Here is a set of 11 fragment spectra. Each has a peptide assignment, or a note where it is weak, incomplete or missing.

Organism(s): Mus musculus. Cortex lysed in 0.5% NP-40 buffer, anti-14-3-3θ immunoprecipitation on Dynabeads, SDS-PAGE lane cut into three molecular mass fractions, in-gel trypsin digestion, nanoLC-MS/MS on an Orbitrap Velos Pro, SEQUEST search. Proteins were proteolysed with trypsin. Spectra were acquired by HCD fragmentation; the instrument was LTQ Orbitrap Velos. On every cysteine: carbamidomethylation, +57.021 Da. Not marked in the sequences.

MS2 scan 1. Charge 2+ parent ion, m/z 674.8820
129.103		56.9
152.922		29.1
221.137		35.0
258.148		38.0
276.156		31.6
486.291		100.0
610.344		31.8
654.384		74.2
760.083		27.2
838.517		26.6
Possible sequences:
* KITN[Deamidated]LKITCEK (prob. 30%)
* KITNLKITCEK isolated at M+1 (prob. 25%)
* other (prob. 45%)
Matched peaks, taking the likeliest candidate:
m/z 129.10: y1-H2O+
m/z 258.15: y2-H2O+
m/z 276.16: y2+

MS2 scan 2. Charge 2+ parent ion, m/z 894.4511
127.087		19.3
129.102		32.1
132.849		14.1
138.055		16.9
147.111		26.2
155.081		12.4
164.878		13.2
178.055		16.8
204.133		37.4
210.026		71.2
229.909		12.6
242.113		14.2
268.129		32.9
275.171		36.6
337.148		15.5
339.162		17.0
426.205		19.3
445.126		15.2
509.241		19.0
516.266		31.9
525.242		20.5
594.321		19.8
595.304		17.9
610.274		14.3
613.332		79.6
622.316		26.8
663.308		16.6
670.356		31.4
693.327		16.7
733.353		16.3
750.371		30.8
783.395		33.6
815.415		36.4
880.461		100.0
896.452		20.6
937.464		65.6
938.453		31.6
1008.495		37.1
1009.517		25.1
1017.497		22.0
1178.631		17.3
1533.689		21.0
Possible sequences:
* TGPP[Oxidation]GPSGIAGPP[Oxidation]GPP[Oxidation]GAAGK (prob. 65%)
* other (prob. 35%)
Matched peaks:
m/z 880.46: y10+
m/z 613.33: y7+
m/z 937.46: y11+
m/z 204.13: y2+
m/z 1008.50: y12+
m/z 275.17: y3+
m/z 815.42: y19++
m/z 783.40: y9+
m/z 268.13: int. GPP[Oxidation]
m/z 129.10: y1-H2O+
m/z 670.36: y8+
m/z 147.11: y1+
m/z 127.09: int. GP-CO
m/z 426.21: b5+
m/z 1178.63: y14+
m/z 610.27: b7+
m/z 242.11: int. GPS
m/z 155.08: int. GP

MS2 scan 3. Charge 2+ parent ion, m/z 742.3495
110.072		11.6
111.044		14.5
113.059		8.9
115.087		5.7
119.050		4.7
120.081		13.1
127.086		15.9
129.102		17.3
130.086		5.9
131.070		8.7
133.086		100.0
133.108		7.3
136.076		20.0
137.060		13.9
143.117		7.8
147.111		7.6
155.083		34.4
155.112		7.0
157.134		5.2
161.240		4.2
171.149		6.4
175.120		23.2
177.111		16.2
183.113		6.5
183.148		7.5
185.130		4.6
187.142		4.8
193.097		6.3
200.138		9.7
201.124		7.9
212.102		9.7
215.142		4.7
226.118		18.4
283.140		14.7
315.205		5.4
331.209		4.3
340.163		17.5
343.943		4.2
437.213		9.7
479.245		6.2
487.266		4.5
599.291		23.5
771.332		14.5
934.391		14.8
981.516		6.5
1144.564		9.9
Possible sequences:
* [Delta:H(2)C(2)]-AGAGGPLYGDGYGFR (prob. 90%)
Monoisotopic mass: 1482.6892 Da; Precursor error: -3.2 ppm; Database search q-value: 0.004
Matched peaks:
m/z 155.08: b2+
m/z 599.29: y5+
m/z 175.12: y1+
m/z 136.08: imm(Y)
m/z 226.12: b3+
m/z 340.16: b5+
m/z 127.09: a2+
m/z 934.39: y8+
m/z 283.14: b4+
m/z 771.33: y7+
m/z 120.08: imm(F)
m/z 1144.56: y10+
m/z 212.10: int. GGP
m/z 437.21: b6+

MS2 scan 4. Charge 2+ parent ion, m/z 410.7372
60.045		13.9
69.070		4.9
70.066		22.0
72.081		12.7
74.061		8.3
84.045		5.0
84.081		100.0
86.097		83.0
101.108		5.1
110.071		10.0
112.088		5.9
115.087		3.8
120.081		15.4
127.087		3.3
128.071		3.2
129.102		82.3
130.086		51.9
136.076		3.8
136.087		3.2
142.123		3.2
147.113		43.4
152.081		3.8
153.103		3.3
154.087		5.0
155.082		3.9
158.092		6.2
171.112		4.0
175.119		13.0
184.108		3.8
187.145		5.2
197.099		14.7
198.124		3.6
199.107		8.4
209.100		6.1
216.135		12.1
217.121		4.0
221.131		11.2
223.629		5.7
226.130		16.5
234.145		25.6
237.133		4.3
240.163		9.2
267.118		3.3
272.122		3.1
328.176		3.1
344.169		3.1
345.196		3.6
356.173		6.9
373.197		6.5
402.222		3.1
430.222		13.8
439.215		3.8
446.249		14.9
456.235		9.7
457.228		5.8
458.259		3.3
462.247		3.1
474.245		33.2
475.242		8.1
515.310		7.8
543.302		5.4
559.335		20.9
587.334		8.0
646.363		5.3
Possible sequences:
* [Delta:H(2)C(2)]-GFRSLSK (prob. 85%)
* other (prob. 15%)
Monoisotopic mass: 819.4603 Da; Precursor error: -0.5 ppm; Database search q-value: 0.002
Matched peaks:
m/z 84.08: imm(K-NH3)
m/z 86.10: imm(L/I)
m/z 129.10: y1-H2O+
m/z 130.09: y1-NH3+
m/z 147.11: y1+
m/z 474.25: b4+
m/z 234.15: y2+
m/z 559.34: a5+
m/z 120.08: imm(F)
m/z 446.25: a4+
m/z 60.05: imm(S)
m/z 216.14: y2-H2O+
m/z 456.24: b4-H2O+
m/z 587.33: b5+
m/z 112.09: imm(R-NH3)
m/z 101.11: imm(K)
m/z 84.05: b1+
m/z 217.12: y2-NH3+
m/z 402.22: prec-NH3++

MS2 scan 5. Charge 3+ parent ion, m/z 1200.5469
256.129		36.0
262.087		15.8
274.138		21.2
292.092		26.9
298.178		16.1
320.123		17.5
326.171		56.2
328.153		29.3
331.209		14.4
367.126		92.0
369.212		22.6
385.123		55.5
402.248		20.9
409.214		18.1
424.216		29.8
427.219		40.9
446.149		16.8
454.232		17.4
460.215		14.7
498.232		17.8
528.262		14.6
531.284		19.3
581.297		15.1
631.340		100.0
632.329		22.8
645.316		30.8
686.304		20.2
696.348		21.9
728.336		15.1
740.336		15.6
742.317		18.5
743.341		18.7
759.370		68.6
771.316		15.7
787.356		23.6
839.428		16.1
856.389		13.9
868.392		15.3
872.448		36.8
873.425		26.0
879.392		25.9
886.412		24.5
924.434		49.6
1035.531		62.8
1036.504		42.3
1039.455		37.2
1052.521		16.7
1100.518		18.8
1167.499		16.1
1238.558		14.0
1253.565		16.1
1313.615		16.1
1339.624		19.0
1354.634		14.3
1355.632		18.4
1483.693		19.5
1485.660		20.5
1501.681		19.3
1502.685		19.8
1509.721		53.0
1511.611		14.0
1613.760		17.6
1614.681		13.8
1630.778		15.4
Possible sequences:
* SVSLTCM[Oxidation]INGFYPSDISVEWEKN[Deamidated]GKAEDNYK isolated at M+1 (prob. 35%)
* other (prob. 65%)
Matched peaks:
m/z 924.43: y8+
m/z 1039.46: y9+
m/z 256.13: b3-H2O+
m/z 424.22: y3+
m/z 369.21: b4-H2O+
m/z 274.14: b3+

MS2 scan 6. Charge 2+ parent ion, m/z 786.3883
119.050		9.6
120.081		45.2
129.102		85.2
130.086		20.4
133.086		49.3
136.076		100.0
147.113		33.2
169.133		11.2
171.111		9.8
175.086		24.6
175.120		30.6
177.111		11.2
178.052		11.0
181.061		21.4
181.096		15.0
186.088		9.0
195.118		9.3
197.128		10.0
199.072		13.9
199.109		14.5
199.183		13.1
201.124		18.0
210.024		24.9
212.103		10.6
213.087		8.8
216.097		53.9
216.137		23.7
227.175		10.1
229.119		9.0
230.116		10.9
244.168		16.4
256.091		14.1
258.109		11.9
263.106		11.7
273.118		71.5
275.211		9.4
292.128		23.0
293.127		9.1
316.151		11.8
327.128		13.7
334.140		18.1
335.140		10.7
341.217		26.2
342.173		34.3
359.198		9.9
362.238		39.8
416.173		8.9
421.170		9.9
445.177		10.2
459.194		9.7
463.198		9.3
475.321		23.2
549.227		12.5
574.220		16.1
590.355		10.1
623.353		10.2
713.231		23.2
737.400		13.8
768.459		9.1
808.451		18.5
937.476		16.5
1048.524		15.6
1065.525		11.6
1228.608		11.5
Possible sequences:
* SQGAYQEAFDISKK (prob. 99%)
Monoisotopic mass: 1570.7627 Da; Precursor error: -0.4 ppm; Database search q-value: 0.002; Cleavage: one end was not made by the enzyme
Matched peaks:
m/z 136.08: imm(Y)
m/z 129.10: y1-H2O+
m/z 273.12: b3+
m/z 216.10: b2+
m/z 120.08: imm(F)
m/z 362.24: y3+
m/z 147.11: y1+
m/z 475.32: y4+
m/z 292.13: int. GAY
m/z 130.09: y1-NH3+
m/z 808.45: y7+
m/z 334.14: int. AFD
m/z 1048.52: y9-NH3+
m/z 256.09: b3-NH3+
m/z 199.07: b2-NH3+
m/z 327.13: b4-NH3+
m/z 316.15: int. DIS
m/z 1228.61: y10+
m/z 590.36: y5+
m/z 421.17: int. YQE
m/z 275.21: y2+

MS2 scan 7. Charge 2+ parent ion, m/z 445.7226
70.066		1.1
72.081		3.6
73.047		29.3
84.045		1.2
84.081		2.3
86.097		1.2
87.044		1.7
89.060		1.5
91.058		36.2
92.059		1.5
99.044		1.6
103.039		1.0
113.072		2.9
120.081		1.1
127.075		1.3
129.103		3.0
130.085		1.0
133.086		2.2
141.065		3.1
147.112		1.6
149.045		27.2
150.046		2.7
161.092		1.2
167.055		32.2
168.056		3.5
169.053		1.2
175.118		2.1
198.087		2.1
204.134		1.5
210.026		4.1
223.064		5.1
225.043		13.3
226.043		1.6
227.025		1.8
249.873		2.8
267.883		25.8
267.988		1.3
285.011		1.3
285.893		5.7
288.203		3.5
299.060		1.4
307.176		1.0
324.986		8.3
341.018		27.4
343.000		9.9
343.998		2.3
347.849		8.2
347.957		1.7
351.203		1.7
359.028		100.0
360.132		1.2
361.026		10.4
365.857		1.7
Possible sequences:
* [Delta:H(2)C(2)]-GGGVNEFGK (prob. 40%)
* other (prob. 60%)
Matched peaks:
m/z 72.08: imm(V)
m/z 141.07: b2+
m/z 129.10: y1-H2O+
m/z 113.07: a2+
m/z 84.08: imm(K-NH3)
m/z 198.09: b3+
m/z 351.20: y3+
m/z 147.11: y1+
m/z 204.13: y2+
m/z 84.05: b1+
m/z 120.08: imm(F)
m/z 130.09: y1-NH3+

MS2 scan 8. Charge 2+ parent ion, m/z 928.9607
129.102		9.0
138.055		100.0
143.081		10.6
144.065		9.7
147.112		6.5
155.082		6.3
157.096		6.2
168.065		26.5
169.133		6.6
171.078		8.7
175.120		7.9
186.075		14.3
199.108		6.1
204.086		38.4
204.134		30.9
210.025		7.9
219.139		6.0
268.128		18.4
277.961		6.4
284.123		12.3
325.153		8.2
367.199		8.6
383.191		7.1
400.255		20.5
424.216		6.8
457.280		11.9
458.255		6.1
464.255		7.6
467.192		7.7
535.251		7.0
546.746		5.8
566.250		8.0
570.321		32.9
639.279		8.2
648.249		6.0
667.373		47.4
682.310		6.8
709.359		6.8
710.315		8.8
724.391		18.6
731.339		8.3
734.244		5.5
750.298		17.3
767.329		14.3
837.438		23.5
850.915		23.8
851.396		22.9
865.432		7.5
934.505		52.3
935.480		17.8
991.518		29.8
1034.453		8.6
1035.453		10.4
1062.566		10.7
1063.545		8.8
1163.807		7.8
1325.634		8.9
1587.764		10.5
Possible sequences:
* VGP[Oxidation]P[Oxidation]GPSGNAGPP[Oxidation]GPP[Oxidation]GPVGK (prob. 65%)
* VGPP[Oxidation]GP[Oxidation]SGNAGPP[Oxidation]GPP[Oxidation]GPVGK (prob. 5%)
* other (prob. 30%)
Matched peaks, taking the likeliest candidate:
m/z 934.51: y10+
m/z 667.37: y7+
m/z 570.32: y6+
m/z 204.13: y2+
m/z 991.52: y11+
m/z 850.92: y19++
m/z 837.44: y9+
m/z 400.26: y4+
m/z 724.39: y8+
m/z 268.13: int. P[Oxidation]GP
m/z 284.12: int. GP[Oxidation]P[Oxidation]
m/z 457.28: y5+
m/z 1062.57: y12+
m/z 143.08: int. GP[Oxidation]-CO
m/z 1587.76: y18+
m/z 129.10: a2+
m/z 171.08: int. GP[Oxidation]
m/z 367.20: int. P[Oxidation]GPV
m/z 383.19: b4+
m/z 535.25: int. PP[Oxidation]GPP[Oxidation]G
m/z 424.22: int. P[Oxidation]GPVG
m/z 709.36: y16++
m/z 147.11: y1+
m/z 155.08: int. GP
m/z 157.10: b2+

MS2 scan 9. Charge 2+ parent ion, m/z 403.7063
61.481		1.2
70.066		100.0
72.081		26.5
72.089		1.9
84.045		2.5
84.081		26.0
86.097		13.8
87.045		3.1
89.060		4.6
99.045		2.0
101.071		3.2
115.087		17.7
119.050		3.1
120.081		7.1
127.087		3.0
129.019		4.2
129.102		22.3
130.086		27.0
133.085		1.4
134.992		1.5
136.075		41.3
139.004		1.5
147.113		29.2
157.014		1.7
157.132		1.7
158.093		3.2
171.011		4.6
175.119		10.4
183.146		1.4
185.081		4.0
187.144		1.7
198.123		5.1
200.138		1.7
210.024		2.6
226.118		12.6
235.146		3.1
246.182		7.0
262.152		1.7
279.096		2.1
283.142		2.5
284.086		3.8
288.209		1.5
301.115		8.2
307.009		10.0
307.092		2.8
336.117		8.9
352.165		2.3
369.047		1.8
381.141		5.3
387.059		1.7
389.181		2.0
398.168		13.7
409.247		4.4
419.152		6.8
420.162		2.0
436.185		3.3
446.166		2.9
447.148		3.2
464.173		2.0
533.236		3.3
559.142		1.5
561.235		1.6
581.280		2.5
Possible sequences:
* PQGDYVK (prob. 90%)
Monoisotopic mass: 805.3970 Da; Precursor error: +1.3 ppm; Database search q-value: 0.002; Cleavage: one end was not made by the enzyme
Matched peaks:
m/z 70.07: imm(P)
m/z 136.08: imm(Y)
m/z 147.11: y1+
m/z 130.09: y1-NH3+
m/z 72.08: imm(V)
m/z 84.08: imm(K-NH3)
m/z 129.10: y1-H2O+
m/z 398.17: b4+
m/z 226.12: b2+
m/z 301.12: int. QGD
m/z 246.18: y2+
m/z 381.14: b4-NH3+
m/z 198.12: a2+
m/z 409.25: y3+
m/z 533.24: a5+
m/z 101.07: imm(Q)
m/z 84.05: imm(Q-NH3)
m/z 283.14: b3+
m/z 561.24: b5+

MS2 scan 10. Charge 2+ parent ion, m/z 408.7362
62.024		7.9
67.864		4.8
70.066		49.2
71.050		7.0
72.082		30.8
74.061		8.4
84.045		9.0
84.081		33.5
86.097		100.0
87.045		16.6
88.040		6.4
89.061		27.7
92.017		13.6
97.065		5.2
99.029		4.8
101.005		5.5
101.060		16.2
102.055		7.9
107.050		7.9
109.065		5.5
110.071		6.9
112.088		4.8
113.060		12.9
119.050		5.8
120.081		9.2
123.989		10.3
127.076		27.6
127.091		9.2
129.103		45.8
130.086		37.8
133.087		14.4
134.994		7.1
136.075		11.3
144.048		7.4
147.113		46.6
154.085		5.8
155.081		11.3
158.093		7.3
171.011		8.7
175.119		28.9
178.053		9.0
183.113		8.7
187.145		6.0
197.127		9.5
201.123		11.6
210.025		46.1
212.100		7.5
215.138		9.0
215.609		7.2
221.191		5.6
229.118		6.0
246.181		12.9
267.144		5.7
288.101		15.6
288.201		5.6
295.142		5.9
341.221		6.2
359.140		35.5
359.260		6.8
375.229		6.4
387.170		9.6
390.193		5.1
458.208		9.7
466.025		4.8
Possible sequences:
* [Delta:H(2)C(2)]-AGGM[Oxidation]VLVK (prob. 90%)
Monoisotopic mass: 815.4575 Da; Precursor error: +0.4 ppm; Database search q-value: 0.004
Matched peaks:
m/z 86.10: imm(L/I)
m/z 70.07: a1+
m/z 147.11: y1+
m/z 129.10: y1-H2O+
m/z 130.09: y1-NH3+
m/z 359.14: b4+
m/z 84.08: imm(K-NH3)
m/z 72.08: imm(V)
m/z 246.18: y2+
m/z 155.08: b2+
m/z 458.21: b5+
m/z 212.10: b3+
m/z 359.26: y3+
m/z 295.14: b4-CH4SO+

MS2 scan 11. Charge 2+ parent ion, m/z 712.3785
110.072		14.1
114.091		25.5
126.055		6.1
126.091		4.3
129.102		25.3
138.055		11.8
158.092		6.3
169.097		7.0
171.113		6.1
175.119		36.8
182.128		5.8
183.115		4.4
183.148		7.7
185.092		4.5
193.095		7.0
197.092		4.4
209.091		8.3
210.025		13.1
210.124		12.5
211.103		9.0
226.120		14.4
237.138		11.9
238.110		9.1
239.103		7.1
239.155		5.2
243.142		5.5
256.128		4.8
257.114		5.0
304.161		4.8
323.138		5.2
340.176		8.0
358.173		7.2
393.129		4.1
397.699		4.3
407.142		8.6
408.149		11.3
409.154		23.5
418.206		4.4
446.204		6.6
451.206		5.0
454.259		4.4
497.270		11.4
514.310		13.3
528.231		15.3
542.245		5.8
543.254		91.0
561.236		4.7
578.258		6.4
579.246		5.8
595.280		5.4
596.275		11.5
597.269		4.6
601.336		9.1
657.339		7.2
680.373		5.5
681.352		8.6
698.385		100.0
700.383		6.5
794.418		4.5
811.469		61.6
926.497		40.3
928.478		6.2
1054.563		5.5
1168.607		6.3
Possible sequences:
* [Acetyl]-VNNKDLPSPIER (prob. 90%)
Monoisotopic mass: 1422.7467 Da; Precursor error: -3.0 ppm; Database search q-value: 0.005
Matched peaks:
m/z 698.39: y6+
m/z 811.47: y7+
m/z 926.50: y8+
m/z 175.12: y1+
m/z 114.09: a1+
m/z 596.28: b5-NH3+
m/z 497.27: y4-NH3+
m/z 601.34: y5+
m/z 681.35: y6-NH3+
m/z 358.17: int. NKD
m/z 239.10: b2-NH3+
m/z 158.09: y1-NH3+
m/z 680.37: y6-H2O+
m/z 595.28: b5-H2O+
m/z 256.13: b2+
m/z 304.16: y2+
m/z 185.09: int. PS